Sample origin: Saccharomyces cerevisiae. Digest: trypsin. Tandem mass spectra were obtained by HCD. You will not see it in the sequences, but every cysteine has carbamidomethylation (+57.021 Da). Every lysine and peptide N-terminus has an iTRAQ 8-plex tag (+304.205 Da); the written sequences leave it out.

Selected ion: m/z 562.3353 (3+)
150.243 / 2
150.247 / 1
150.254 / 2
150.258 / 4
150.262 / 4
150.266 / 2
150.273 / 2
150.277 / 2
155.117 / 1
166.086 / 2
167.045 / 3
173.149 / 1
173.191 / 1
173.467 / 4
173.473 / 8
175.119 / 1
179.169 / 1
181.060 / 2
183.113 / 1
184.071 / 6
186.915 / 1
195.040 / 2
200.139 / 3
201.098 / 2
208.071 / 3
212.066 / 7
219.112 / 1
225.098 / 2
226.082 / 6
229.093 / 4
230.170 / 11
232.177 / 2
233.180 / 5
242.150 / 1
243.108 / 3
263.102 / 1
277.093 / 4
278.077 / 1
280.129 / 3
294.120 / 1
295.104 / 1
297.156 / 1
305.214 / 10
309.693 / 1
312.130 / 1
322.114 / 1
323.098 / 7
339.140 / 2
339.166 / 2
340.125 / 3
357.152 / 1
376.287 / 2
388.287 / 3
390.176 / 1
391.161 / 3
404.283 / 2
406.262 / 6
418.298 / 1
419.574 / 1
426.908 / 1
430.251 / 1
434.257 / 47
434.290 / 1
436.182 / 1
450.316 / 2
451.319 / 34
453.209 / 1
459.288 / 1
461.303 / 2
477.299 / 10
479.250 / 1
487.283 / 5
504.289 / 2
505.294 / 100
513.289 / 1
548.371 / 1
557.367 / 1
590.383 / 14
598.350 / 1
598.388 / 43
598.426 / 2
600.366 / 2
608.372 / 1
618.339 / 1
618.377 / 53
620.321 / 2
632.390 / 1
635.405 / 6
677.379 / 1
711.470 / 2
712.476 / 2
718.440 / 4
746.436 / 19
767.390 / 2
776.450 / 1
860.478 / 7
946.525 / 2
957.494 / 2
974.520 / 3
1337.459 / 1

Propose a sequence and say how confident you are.
EALQNNIFK
P(correct): 0.99

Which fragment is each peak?
201.10 -> int. NN-CO, 229.09 -> int. NN, 242.15 -> int. LQ, 243.11 -> int. QN, 305.21 -> whole tag, 357.15 -> int. QNN, 406.26 -> a1, 434.26 -> b1, 434.29 -> y1-NH3, 451.32 -> y1, 477.30 -> a2, 487.28 -> b2-H2O, 505.29 -> b2, 590.38 -> a3, 598.39 -> y2, 600.37 -> b3-H2O, 618.38 -> b3, 711.47 -> y3, 718.44 -> a4, 746.44 -> b4, 860.48 -> b5, 946.53 -> a6, 957.49 -> b6-NH3, 974.52 -> b6

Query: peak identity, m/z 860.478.
m/z 860.478: b5, the first 5 residues (EALQN), charge 1+.

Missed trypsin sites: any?
No.